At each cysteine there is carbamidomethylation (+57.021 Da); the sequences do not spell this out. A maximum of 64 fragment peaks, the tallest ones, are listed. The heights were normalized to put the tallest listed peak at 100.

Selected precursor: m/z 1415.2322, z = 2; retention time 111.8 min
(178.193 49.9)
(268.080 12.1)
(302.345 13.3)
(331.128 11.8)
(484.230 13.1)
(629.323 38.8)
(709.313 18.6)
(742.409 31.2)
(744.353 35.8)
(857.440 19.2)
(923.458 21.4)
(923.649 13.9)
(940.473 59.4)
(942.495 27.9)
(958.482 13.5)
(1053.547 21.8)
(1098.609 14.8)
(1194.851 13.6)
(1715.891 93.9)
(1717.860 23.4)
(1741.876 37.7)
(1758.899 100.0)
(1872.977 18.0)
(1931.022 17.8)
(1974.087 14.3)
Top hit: LATQSNEITIPVTFESRAQ(deam)LGGPEAAK
Est. probability: 0.60
Runners-up: LATQSNEITIPVTFESR(cit)AQLGGPEAAK (prob. 0.25)
Protein match: Heat shock protein beta-1 (HSPB1, P04792) | Organism: Homo sapiens
Annotation (best match): 629.323 y7, 742.409 y8, 942.495 y10, 1098.609 y11, 1758.899 y17, 744.353 b7, 857.440 b8, 958.482 b9, 1741.876 y17-17, 940.473 b9-18, 1053.547 b10-18

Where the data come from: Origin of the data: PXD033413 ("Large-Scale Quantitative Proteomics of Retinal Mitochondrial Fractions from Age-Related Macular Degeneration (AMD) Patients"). The analysed material came from Homo sapiens. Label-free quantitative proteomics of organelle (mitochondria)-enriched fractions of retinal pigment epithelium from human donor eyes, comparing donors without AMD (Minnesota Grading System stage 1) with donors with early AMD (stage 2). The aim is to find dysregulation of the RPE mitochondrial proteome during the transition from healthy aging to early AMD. Experimental condition: material: retinal pigment epithelium, organelle-enriched fraction; clinical group: early AMD (Minnesota Grading System stage 2). The protein sample was treated with trypsin for digestion. Data acquired on Orbitrap Fusion Lumos.